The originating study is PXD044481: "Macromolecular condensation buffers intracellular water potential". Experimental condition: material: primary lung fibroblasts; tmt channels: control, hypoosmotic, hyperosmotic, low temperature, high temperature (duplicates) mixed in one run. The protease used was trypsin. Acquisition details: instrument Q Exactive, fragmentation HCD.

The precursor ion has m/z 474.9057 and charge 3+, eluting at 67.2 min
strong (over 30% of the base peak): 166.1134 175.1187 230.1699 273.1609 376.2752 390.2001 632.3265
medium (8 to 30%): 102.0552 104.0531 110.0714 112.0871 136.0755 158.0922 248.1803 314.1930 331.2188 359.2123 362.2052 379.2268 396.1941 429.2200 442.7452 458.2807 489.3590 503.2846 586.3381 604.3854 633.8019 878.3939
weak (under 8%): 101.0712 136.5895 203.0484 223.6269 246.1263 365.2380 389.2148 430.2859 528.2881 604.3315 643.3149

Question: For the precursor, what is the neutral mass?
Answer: That works out to 1421.695 Da: (m/z − 1.00728) × 3.

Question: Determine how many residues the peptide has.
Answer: 9 residues long.

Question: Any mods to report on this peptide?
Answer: Yes. To be listed: a TMT 6/10/11-plex tag on the N-terminus and carbamidomethylation on C1.

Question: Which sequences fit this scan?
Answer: (+229.16)-C(+57.02)LEMDVDRR 0.99

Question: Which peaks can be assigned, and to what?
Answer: 175.1187 is y1, 331.2188 is y2, 166.1134 is y2++, 223.6269 is y3++, 273.1609 is y4++, 396.1941 is y6++, 390.2001 is b1, 503.2846 is b2, 632.3265 is b3, 878.3939 is b5, 158.0922 is y1-NH3, 314.1930 is y2-NH3, 429.2200 is y3-NH3, 528.2881 is y4-NH3, 643.3149 is y5-NH3, 362.2052 is a1, 604.3315 is a3, 102.0552 is E immonium, 104.0531 is M immonium, 112.0871 is R-NH3 immonium, 230.1699 is intact tag

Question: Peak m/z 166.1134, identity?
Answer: m/z 166.1134 is identified as y2++, representing the last 2 residues (RR), charge 2+.

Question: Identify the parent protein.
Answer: Serine/threonine-protein kinase PAK 3 (Pak3, Q61036), residues 514 to 522.

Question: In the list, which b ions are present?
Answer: b1, b2, b3 and b5.

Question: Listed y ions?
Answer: y1, y2, y3, y4 and y6.